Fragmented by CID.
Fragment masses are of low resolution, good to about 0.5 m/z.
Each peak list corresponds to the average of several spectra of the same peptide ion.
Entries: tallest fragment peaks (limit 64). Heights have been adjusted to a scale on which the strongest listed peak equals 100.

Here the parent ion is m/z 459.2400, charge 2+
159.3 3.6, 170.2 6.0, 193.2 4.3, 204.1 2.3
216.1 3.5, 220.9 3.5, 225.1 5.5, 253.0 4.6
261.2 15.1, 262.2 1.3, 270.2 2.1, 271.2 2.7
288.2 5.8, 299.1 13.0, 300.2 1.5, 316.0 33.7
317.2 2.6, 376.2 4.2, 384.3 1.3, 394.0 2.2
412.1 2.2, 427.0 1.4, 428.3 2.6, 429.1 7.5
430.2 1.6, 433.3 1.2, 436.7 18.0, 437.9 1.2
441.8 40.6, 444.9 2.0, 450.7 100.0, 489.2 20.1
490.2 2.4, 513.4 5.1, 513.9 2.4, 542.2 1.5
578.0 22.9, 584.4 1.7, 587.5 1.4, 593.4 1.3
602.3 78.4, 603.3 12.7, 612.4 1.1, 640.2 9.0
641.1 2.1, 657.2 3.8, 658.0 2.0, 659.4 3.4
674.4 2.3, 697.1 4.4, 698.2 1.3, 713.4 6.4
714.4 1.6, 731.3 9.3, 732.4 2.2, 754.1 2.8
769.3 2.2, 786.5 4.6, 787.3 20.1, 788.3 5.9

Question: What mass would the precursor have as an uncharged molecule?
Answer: 916.465 Da, obtained as 2 × (m/z − 1.00728).

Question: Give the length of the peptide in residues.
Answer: A total of 8 residues.

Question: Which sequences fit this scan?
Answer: WEILDGGK
How sure: 99%

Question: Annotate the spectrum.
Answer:
y6: 602.3
b2: 316.0
y5: 489.2
y3: 261.2
b2-NH3: 299.1
y6 isotope: 603.3
y7: 731.3
b3: 429.1
y7-H2O: 713.4
a2: 288.2
y4: 376.2
b5: 657.2
y5 isotope: 490.2
y2: 204.1
y7 isotope: 732.4
b3 isotope: 430.2

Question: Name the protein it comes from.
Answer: Probable deoxycholate-binding periplasmic protein YgiS (ygiS, Q46863), residues 84 to 91.

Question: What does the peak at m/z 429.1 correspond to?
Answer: m/z 429.1 is due to b3, that is, the first 3 residues (WEI), charge 1+.